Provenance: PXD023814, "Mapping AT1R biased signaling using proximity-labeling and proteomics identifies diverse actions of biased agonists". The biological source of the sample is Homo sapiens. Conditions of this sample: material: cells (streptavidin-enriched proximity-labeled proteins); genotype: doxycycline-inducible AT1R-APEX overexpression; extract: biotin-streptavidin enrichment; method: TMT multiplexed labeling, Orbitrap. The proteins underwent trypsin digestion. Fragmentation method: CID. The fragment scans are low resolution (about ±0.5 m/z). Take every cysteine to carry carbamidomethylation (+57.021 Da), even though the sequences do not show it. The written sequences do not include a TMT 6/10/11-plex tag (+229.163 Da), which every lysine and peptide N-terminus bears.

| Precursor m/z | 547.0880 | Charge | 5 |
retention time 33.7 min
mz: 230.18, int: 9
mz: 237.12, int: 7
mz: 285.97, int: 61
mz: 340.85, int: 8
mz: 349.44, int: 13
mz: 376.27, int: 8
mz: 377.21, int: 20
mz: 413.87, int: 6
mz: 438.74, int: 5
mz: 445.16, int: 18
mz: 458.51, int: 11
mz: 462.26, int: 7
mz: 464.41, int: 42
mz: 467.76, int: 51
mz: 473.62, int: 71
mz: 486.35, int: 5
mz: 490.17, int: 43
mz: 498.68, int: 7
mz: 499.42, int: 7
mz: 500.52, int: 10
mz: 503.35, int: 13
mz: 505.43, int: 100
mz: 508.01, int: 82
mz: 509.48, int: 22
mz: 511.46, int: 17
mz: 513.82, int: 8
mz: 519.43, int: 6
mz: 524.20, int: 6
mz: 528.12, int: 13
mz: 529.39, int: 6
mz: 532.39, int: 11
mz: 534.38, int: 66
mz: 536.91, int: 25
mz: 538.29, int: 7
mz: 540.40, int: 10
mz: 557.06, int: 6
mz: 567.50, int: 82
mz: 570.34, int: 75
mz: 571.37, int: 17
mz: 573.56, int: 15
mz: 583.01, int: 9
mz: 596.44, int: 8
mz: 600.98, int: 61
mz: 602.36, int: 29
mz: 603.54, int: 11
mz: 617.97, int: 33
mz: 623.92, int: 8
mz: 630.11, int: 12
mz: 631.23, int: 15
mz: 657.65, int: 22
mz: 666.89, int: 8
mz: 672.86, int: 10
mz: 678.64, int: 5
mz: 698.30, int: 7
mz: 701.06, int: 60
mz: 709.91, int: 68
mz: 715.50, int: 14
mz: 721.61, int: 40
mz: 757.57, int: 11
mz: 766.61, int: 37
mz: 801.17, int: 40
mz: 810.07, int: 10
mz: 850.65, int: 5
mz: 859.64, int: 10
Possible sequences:
#1 METTHSFGNPSISVSTQQPPK, probability 0.99
Mass error: -0.6 ppm
Intensity explained: 39%
Cleavages seen: 14 of 20
From protein: Lipoma-preferred partner (LPP, Q93052)
Measured neutral mass: 2730.404 Da
Order taken from the database: M1-E2, T3-F7, G8-N9
Fragment matches: 237.12: y2++, 376.27: y1, 413.87: y5++, 462.26: a2, 464.41: y6++, 490.17: b2, 508.01: y7++, 532.39: b7++, 570.34: y3, 571.37: y3 M+1, 600.98: y9++, 617.97: b9++, 698.30: y4, 701.06: y11++, 709.91: b11++, 757.57: b12-H2O++, 766.61: b12++, 810.07: b13++, 859.64: b14++